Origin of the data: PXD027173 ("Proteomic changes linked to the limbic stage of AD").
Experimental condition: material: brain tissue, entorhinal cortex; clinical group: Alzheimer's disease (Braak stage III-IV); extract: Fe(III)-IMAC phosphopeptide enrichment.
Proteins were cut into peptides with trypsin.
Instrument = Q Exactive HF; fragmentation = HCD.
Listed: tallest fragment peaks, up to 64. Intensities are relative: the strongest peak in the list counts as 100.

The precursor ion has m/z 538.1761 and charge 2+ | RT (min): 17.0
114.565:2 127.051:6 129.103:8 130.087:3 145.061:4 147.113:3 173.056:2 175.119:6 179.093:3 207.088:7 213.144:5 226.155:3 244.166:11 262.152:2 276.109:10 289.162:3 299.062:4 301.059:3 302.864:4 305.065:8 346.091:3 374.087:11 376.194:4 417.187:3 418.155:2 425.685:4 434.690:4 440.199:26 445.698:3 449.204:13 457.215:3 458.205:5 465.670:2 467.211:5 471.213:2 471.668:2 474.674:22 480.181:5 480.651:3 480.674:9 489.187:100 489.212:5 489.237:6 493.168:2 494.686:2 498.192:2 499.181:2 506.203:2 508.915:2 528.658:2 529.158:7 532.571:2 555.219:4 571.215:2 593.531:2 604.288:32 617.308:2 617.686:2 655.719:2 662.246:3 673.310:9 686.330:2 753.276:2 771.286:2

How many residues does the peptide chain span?
The peptide is 8 residues long.

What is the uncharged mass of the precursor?
That works out to 1074.338 Da: (m/z − 1.00728) × 2.

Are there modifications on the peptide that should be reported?
Affirmative: phosphorylation on S1 and phosphorylation on S3.

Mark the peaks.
[(175.119, "y1"), (289.162, "y2"), (376.194, "y3"), (604.288, "y5"), (771.286, "y6"), (305.065, "b2"), (673.310, "y6-H3PO4"), (753.276, "y6-H2O"), (207.088, "b2-H3PO4"), (374.087, "b3-H3PO4"), (489.187, "parent-H3PO4(2+)")]

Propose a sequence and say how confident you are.
S(ph)HS(ph)PMSNR [almost certain, 99%]

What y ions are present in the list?
y1, y2, y3, y5 and y6.